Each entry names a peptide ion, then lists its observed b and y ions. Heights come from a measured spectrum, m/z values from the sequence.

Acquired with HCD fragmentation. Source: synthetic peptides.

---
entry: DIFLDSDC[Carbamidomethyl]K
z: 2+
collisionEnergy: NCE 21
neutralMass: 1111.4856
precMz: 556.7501
peaks:
  - [147.113, 1, "y(1)"]
  - [229.118, 41, "b(2)"]
  - [307.143, 5, "y(2)"]
  - [369.160, 1, "y(6)++"]
  - [376.187, 30, "b(3)"]
  - [422.170, 2, "y(3)"]
  - [442.695, 41, "y(7)++"]
  - [489.271, 6, "b(4)"]
  - [499.237, 1, "y(8)++"]
  - [509.202, 9, "y(4)"]
  - [604.298, 2, "b(5)"]
  - [624.229, 45, "y(5)"]
  - [691.330, 1, "b(6)"]
  - [737.313, 43, "y(6)"]
  - [806.357, 1, "b(7)"]
  - [884.382, 100, "y(7)"]
  - [966.387, 1, "b(8)"]

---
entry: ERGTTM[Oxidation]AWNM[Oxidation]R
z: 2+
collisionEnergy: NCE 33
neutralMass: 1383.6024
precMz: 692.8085
peaks:
  - [175.119, 9, "y(1)"]
  - [286.151, 5, "b(2)"]
  - [436.197, 1, "y(3)"]
  - [628.287, 11, "y(10)++"]
  - [693.314, 100, "y(5)"]
  - [763.340, 2, "b(7)"]
  - [949.420, 2, "b(8)"]
  - [1063.463, 1, "b(9)"]
  - [1099.466, 2, "y(9)"]

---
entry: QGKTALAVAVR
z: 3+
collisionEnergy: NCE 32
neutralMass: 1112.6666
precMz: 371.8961
peaks:
  - [173.116, 1, "y(3)++"]
  - [175.119, 46, "y(1)"]
  - [186.087, 1, "b(2)"]
  - [222.650, 3, "y(4)++"]
  - [258.169, 2, "y(5)++"]
  - [274.187, 19, "y(2)"]
  - [314.182, 2, "b(3)"]
  - [345.224, 100, "y(3)"]
  - [415.230, 1, "b(4)"]
  - [444.293, 64, "y(4)"]
  - [486.267, 4, "b(5)"]
  - [515.330, 63, "y(5)"]
  - [599.351, 3, "b(6)"]
  - [628.414, 7, "y(6)"]
  - [670.388, 3, "b(7)"]
  - [699.451, 5, "y(7)"]
  - [800.499, 5, "y(8)"]

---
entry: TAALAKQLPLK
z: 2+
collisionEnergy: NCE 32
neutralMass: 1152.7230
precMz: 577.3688
peaks:
  - [147.113, 50, "y(1)"]
  - [173.092, 72, "b(2)"]
  - [244.129, 96, "b(3)"]
  - [260.197, 9, "y(2)"]
  - [357.213, 11, "b(4)"]
  - [357.250, 58, "y(3)"]
  - [399.266, 13, "y(7)++"]
  - [428.250, 14, "b(5)"]
  - [447.774, 7, "b(9)++"]
  - [455.808, 24, "y(8)++"]
  - [470.334, 16, "y(4)"]
  - [491.326, 85, "y(9)++"]
  - [526.845, 29, "y(10)++"]
  - [598.392, 21, "y(5)"]
  - [684.404, 7, "b(7)"]
  - [726.487, 39, "y(6)"]
  - [797.524, 100, "y(7)"]
  - [910.608, 32, "y(8)"]
  - [981.646, 40, "y(9)"]
  - [1007.625, 9, "b(10)"]

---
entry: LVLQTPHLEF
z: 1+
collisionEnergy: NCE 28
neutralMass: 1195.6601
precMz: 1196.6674
peaks:
  - [545.272, 12, "y(4)"]
  - [555.350, 9, "b(5)"]
  - [642.325, 100, "y(5)"]
  - [743.372, 12, "y(6)"]
  - [789.462, 18, "b(7)"]
  - [871.431, 5, "y(7)"]
  - [902.546, 25, "b(8)"]
  - [984.515, 8, "y(8)"]
  - [1031.588, 33, "b(9)"]

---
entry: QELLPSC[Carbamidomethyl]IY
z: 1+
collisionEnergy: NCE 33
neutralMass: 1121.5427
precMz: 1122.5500
peaks:
  - [182.081, 1, "y(1)"]
  - [258.108, 52, "b(2)"]
  - [295.165, 5, "y(2)"]
  - [371.193, 97, "b(3)"]
  - [455.196, 17, "y(3)"]
  - [484.277, 16, "b(4)"]
  - [542.228, 4, "y(4)"]
  - [581.329, 1, "b(5)"]
  - [639.281, 100, "y(5)"]
  - [668.361, 1, "b(6)"]
  - [752.365, 16, "y(6)"]
  - [828.392, 6, "b(7)"]
  - [941.476, 2, "b(8)"]

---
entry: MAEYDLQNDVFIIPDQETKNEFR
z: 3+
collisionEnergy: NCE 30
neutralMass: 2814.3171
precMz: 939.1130
peaks:
  - [175.119, 4, "y(1)"]
  - [203.085, 28, "b(2)"]
  - [322.187, 8, "y(2)"]
  - [332.127, 30, "b(3)"]
  - [526.262, 4, "y(8)++"]
  - [565.273, 6, "y(4)"]
  - [610.218, 8, "b(5)"]
  - [632.302, 48, "y(10)++"]
  - [688.844, 17, "y(11)++"]
  - [745.386, 7, "y(12)++"]
  - [794.416, 5, "y(6)"]
  - [818.920, 11, "y(13)++"]
  - [868.454, 6, "y(14)++"]
  - [923.458, 5, "y(7)"]
  - [982.989, 10, "y(16)++"]
  - [1047.019, 5, "y(17)++"]
  - [1051.517, 10, "y(8)"]
  - [1080.430, 4, "b(9)"]
  - [1103.561, 6, "y(18)++"]
  - [1161.074, 9, "y(19)++"]
  - [1166.544, 5, "y(9)"]
  - [1242.606, 9, "y(20)++"]
  - [1263.596, 100, "y(10)"]
  - [1307.127, 6, "y(21)++"]
  - [1376.680, 22, "y(11)"]
  - [1489.765, 10, "y(12)"]
  - [1636.833, 7, "y(13)"]

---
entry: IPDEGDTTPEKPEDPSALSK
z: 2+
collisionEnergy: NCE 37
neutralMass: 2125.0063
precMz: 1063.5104
peaks:
  - [147.113, 10, "y(1)"]
  - [211.144, 6, "b(2)"]
  - [234.145, 33, "y(2)"]
  - [326.171, 7, "b(3)"]
  - [347.229, 17, "y(3)"]
  - [418.266, 10, "y(4)"]
  - [455.214, 6, "b(4)"]
  - [505.298, 4, "y(5)"]
  - [602.351, 100, "y(6)"]
  - [627.262, 13, "b(6)"]
  - [717.378, 7, "y(7)"]
  - [829.357, 5, "b(8)"]
  - [846.420, 3, "y(8)"]
  - [943.473, 35, "y(9)"]
  - [1006.968, 5, "y(19)++"]
  - [1055.453, 3, "b(10)"]
  - [1297.663, 23, "y(12)"]
  - [1398.711, 3, "y(13)"]

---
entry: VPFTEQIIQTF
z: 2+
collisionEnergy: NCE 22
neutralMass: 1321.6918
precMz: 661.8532
peaks:
  - [166.086, 38, "y(1)"]
  - [197.128, 2, "b(2)"]
  - [267.134, 100, "y(2)"]
  - [344.197, 2, "b(3)"]
  - [395.193, 27, "y(3)"]
  - [445.245, 2, "b(4)"]
  - [508.277, 5, "y(4)"]
  - [574.287, 4, "b(5)"]
  - [621.361, 2, "y(5)"]
  - [702.346, 12, "b(6)"]
  - [815.430, 64, "b(7)"]
  - [928.514, 64, "b(8)"]
  - [1056.572, 68, "b(9)"]
  - [1157.620, 7, "b(10)"]

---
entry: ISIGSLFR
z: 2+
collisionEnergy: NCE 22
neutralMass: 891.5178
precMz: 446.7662
peaks:
  - [175.119, 2, "y(1)"]
  - [201.123, 57, "b(2)"]
  - [314.207, 2, "b(3)"]
  - [322.187, 4, "y(2)"]
  - [346.708, 28, "y(6)++"]
  - [371.229, 3, "b(4)"]
  - [390.224, 4, "y(7)++"]
  - [435.271, 5, "y(3)"]
  - [458.261, 1, "b(5)"]
  - [522.303, 14, "y(4)"]
  - [571.345, 1, "b(6)"]
  - [579.325, 100, "y(5)"]
  - [692.409, 98, "y(6)"]
  - [779.441, 88, "y(7)"]

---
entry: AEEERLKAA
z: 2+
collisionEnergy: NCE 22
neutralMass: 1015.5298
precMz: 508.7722
peaks:
  - [161.092, 30, "y(2)"]
  - [201.087, 28, "b(2)"]
  - [408.732, 32, "y(7)++"]
  - [428.730, 35, "b(7)++"]
  - [464.248, 100, "b(8)++"]
  - [473.254, 19, "y(8)++"]
  - [816.457, 19, "y(7)"]
  - [856.452, 45, "b(7)"]

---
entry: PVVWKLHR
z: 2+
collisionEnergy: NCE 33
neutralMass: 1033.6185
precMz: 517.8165
peaks:
  - [175.119, 63, "y(1)"]
  - [197.128, 87, "b(2)"]
  - [296.197, 30, "b(3)"]
  - [312.178, 10, "y(2)"]
  - [370.222, 17, "y(5)++"]
  - [419.756, 31, "y(6)++"]
  - [425.262, 29, "y(3)"]
  - [469.290, 14, "y(7)++"]
  - [482.276, 4, "b(4)"]
  - [553.357, 43, "y(4)"]
  - [723.455, 3, "b(6)"]
  - [739.436, 93, "y(5)"]
  - [838.505, 100, "y(6)"]
  - [937.573, 16, "y(7)"]